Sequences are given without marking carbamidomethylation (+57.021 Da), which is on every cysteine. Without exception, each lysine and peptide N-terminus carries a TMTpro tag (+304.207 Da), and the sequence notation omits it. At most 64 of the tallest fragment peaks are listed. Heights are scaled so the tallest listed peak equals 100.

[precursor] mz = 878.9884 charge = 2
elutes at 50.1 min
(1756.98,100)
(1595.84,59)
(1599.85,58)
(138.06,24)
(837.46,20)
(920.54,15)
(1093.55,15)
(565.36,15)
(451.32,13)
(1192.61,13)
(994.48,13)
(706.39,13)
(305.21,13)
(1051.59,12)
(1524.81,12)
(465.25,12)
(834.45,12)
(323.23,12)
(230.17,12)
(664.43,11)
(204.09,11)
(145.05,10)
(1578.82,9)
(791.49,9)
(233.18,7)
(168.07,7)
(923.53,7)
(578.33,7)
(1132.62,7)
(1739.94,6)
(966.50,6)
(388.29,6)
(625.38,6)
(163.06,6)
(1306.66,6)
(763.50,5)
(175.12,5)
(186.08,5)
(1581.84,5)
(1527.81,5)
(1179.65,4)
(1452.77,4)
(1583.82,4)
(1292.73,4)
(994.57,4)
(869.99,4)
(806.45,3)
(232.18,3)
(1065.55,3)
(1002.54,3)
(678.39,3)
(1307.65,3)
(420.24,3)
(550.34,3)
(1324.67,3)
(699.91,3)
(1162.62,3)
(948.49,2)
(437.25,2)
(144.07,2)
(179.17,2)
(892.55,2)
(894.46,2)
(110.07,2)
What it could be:
1. CLQGACVVNK (secure, 99%)
Modified residues: only the fixed ones; Elemental formula: C62[13C]14H131N17[15N]4O21S2; Monoisotopic mass: 1755.9621 Da; Precursor mass error: +0.1 ppm; Backbone bonds with an ion: 9 of 9; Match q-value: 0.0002; Source protein: Prolow-density lipoprotein receptor-related protein 1 (Lrp1, G3V928); Order taken from the database: none
Annotated peaks: 451.32 = y1 +K; 565.36 = y2 +N; 664.43 = y3 +V; 763.50 = y4 +V; 923.53 = y5 +C; 994.57 = y6 +A; 1051.59 = y7 +G; 1179.65 = y8 +Q; 1292.73 = y9 +L; 465.25 = b1 +C; 578.33 = b2 +L; 706.39 = b3 +Q; 834.45 = b5 +GA; 994.48 = b6 +C; 1093.55 = b7 +V; 1192.61 = b8 +V; 1306.66 = b9 +N; 1162.62 = y8-NH3; 437.25 = a1; 550.34 = a2; 678.39 = a3; 806.45 = a5; 1065.55 = a7; 1756.98 = precursor; 305.21 = cleaved tag

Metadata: The sample was obtained from Rattus norvegicus. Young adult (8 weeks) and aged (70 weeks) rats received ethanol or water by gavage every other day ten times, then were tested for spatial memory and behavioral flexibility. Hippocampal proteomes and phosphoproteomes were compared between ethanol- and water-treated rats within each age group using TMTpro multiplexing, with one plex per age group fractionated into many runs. Conditions of this sample: material: hippocampus; time: aged (70 weeks old at start); tmt mix: ethanol gavage and water gavage rats; fraction: 9. The proteins had been digested by trypsin. Spectrometer: Q Exactive HF.